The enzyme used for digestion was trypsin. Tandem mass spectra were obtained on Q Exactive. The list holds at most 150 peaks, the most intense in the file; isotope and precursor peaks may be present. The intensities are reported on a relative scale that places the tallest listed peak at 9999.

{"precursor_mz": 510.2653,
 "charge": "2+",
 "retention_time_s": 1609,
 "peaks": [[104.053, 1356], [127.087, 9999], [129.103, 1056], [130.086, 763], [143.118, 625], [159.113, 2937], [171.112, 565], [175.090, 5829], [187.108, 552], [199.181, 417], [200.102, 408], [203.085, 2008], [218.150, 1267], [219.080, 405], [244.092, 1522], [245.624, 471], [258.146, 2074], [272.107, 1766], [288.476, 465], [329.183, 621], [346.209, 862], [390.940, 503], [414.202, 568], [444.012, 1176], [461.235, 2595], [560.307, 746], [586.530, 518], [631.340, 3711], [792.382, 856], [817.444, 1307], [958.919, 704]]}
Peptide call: AMSVAVDQAK, secure
PTMs: none; Mass error: +4.2 ppm; Explained intensity: 69%; Backbone bonds with an ion: 6 of 9; Neutral mass: 1018.516 Da; Residues the ladder does not order: A1-M2, S3-V4, A9-K10
Peak assignments: immonium M at 104.053 | y1-H2O at 129.103 | y1-NH3 at 130.086 | internal-VA-CO at 143.118 | internal-SV-CO at 159.113 | internal-VA at 171.112 | a2 at 175.090 | internal-SV at 187.108 | internal-QA at 200.102 | b2 at 203.085 | y2 at 218.150 | internal-MS at 219.080 | internal-DQ at 244.092 | internal-SVA at 258.146 | b3-H2O at 272.107 | y3-NH3 at 329.183 | y3 at 346.209 | internal-AVDQ at 414.202 | y4 at 461.235 | y5 at 560.307 | y6 at 631.340 | y8 at 817.444